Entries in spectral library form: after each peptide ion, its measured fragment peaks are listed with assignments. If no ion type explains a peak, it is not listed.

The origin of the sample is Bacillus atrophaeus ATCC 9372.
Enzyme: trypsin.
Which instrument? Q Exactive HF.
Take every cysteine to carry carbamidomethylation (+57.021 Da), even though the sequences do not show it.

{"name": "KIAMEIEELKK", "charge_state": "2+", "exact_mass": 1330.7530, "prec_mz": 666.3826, "peak_mz": [129.102,130.086,147.113,224.177,242.186,372.174,388.291,602.334,657.868,759.455,888.498,944.482,1019.546,1057.557,1090.581], "RelativeIntensity": [100,6,10,5,9,6,7,5,9,5,7,8,10,6,49], "label": ["y1-18","y1-17","y1","b2-18","b2","int EIE","y3","y10(2+)","prec-17(2+)","y6","y7","b8","y8","b9","y9"]}
Posterior probability: 0.99

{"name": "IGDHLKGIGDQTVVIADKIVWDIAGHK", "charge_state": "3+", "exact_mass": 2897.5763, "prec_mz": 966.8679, "peak_mz": [212.103,228.134,412.227,423.197,508.292,525.302,536.283,609.324,618.326,659.346,667.848,717.384,826.421,834.470,925.488,960.845,961.195,987.552,1038.567,1118.113,1182.148,1238.693,1281.682,1352.717,1465.780], "RelativeIntensity": [27,26,36,52,33,40,95,32,69,43,65,93,83,32,89,56,65,73,100,83,54,40,54,84,40], "label": ["b4(2+)","int GIG","y4","b4","y5-17","y5","b5","b12-18(2+)","b12(2+)","b13-17(2+)","b13(2+)","b14(2+)","y7","b8","y8","prec-18(3+)","prec-17(3+)","b19(2+)","y9","y21(2+)","y22(2+)","y23(2+)","y11","y12","y13"]}
Posterior probability: 0.99

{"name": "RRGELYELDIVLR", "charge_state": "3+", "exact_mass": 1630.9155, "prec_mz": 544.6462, "peak_mz": [136.075,175.119,250.139,500.352,566.791,595.323,615.382,672.857,728.463], "RelativeIntensity": [60,82,27,37,100,23,31,39,28], "label": ["imm. Y","y1","b4(2+)","y4","b9(2+)","b5-17","y5","b11(2+)","y6"]}
Posterior probability: 0.99

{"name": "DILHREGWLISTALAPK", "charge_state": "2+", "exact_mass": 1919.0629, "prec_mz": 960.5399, "peak_mz": [147.112,199.180,201.123,226.155,227.177,244.165,315.203,428.287,499.324,504.261,560.800,617.341,635.367,651.854,660.855,687.407,702.376,711.383,737.892,746.899,789.949,800.484,803.441,838.964,903.031,951.532,952.021,1007.517,1120.580,1233.676,1303.655,1492.776,1493.781,1561.878,1577.880,1578.864,1605.859,1648.921,1676.910], "RelativeIntensity": [16,6,3,21,5,100,28,6,4,3,15,18,3,7,6,11,27,9,46,33,4,5,21,21,11,5,10,5,9,14,3,7,8,3,8,5,16,19,56], "label": ["y1","int IL-28","a2","y2-18","int IL","y2","y3","y4","y5","b8(2+)","b9(2+)","b10(2+)","b5","b11-18(2+)","b11(2+)","y7","b12-18(2+)","b12(2+)","b13-18(2+)","b13(2+)","y14(2+)","y8","b14(2+)","b15(2+)","y16(2+)","prec-18(2+)","prec-17(2+)","b8","b9","b10","b11-17","b13","b13 iso1","y14-17","a14","y14","b14","a15","b15"]}
Posterior probability: 0.99

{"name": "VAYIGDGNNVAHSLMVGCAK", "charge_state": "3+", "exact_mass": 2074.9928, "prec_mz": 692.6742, "peak_mz": [143.117,147.112,171.113,201.122,207.114,218.150,235.105,249.159,277.153,334.176,378.177,435.201,534.263,665.316,686.985,729.346,729.849,778.386,806.862,815.375,865.422,871.917,953.444,1002.484,1073.525], "RelativeIntensity": [29,15,32,11,12,10,7,64,13,53,7,36,17,8,8,21,28,19,18,100,28,37,14,42,58], "label": ["a2","y1","b2","y2-17","int AY-28","y2","int AY","int YI-28","int YI","b3","y3","y4","y5","y6","prec-17(3+)","y14(2+)","y14(2+) iso1","y7","y16-17(2+)","y16(2+)","y8","y17(2+)","y18(2+)","y9","y10"]}
Posterior probability: 0.99